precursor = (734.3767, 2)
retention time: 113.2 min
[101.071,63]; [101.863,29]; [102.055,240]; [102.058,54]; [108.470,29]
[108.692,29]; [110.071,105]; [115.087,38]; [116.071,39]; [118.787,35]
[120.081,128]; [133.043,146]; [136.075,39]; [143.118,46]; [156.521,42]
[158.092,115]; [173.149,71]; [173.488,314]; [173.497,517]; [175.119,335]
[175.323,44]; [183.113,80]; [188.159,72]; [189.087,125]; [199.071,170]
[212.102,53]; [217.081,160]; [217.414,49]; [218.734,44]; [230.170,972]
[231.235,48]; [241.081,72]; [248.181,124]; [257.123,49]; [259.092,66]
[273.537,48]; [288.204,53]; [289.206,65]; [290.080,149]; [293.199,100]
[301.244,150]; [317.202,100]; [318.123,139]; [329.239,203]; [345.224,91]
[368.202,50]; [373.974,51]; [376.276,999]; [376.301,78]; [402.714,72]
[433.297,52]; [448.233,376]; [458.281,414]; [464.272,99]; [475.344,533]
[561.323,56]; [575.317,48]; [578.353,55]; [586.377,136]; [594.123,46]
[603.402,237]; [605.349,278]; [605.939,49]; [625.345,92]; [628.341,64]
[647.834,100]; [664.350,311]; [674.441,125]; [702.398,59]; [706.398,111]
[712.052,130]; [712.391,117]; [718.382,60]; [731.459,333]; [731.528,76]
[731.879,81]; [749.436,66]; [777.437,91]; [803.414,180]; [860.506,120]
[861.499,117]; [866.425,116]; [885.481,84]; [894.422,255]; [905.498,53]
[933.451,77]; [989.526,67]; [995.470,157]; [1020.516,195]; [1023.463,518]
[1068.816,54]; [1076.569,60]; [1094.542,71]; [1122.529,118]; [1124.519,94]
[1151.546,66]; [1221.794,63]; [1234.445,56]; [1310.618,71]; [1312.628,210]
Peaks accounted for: 175.12 y1, 448.23 y3, 933.45 y7, 1151.55 y9, 317.20 b1, 464.27 b2, 664.35 b4, 777.44 b5, 905.50 b6, 1020.52 b7, 158.09 y1-NH3, 318.12 y2-NH3, 289.21 a1, 749.44 a5, 101.07 Imm-Q, 102.06 Imm-E, 120.08 Imm-F, 133.04 Imm-C(cam), 230.17 tag ion
Likeliest peptide: [+229.1629]-SFAELQDLC[+57.0215]R
Assignment confidence: 99%
Close rivals: none
Modified residues: a TMT 6/10/11-plex tag on the N-terminus and carbamidomethylation on C9 | Precursor mass error: -0.1 ppm | Intensity explained: 26% | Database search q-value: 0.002 | Termini: one end was not made by the enzyme | Order not fixed by the main ion series: L8-C9

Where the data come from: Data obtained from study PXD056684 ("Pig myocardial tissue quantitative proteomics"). Taxon: Sus scrofa domesticus. Sample conditions: strain: Large White; material: myocardial tissue. Enzymatic digestion was performed using trypsin. MS/MS on Orbitrap Fusion, fragmentation by HCD.